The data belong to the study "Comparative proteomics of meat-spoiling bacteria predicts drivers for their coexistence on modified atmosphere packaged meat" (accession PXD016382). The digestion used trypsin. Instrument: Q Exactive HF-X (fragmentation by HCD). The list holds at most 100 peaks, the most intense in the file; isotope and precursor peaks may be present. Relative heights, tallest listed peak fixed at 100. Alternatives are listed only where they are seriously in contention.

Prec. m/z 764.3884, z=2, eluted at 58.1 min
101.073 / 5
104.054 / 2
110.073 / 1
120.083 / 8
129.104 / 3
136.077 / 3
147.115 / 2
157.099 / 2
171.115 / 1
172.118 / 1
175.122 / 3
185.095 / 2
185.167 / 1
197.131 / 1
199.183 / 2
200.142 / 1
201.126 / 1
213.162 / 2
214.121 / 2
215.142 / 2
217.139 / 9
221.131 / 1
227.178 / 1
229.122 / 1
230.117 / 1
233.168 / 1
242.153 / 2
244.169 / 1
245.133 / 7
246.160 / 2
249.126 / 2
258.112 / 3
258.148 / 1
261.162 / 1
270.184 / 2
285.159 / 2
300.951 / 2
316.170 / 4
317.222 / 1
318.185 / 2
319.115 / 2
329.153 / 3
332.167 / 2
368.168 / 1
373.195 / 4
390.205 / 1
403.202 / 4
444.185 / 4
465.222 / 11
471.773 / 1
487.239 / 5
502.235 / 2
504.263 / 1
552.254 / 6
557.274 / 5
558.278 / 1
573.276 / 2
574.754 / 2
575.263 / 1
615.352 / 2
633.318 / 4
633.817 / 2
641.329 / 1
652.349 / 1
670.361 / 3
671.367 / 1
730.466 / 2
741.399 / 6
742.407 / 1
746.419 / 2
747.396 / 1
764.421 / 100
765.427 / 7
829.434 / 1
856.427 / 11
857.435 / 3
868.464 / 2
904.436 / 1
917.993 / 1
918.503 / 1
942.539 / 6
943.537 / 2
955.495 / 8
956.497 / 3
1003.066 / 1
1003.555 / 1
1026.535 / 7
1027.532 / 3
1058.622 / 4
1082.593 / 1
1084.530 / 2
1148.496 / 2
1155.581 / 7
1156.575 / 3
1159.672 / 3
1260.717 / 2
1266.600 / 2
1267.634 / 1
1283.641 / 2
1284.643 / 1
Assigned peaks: [(856.427, "y_8"), (217.139, "a_2"), (955.495, "y_9"), (1026.535, "y_10"), (1155.581, "y_11"), (245.133, "b_2"), (741.399, "y_7"), (557.274, "y_5"), (101.073, "imm(Q)"), (633.318, "y_12-H2O^2+"), (373.195, "b_3"), (444.185, "y_4"), (175.122, "y_1"), (670.361, "y_6"), (1156.575, "y_11 13C"), (857.435, "y_8 13C"), (956.497, "y_9 13C"), (1027.532, "y_10 13C"), (1283.641, "y_12"), (502.235, "b_4"), (104.054, "imm(M)"), (633.817, "y_12-H2O^2+ 13C"), (573.276, "b_5"), (1266.600, "y_12-NH3"), (742.407, "y_7 13C"), (1284.643, "y_12 13C"), (652.349, "y_6-H2O"), (671.367, "y_6 13C"), (558.278, "y_5 13C")]
Top hit: MLQEAVDALIDN[-17.0265]GR (75%)
Observed mass: 1526.762 Da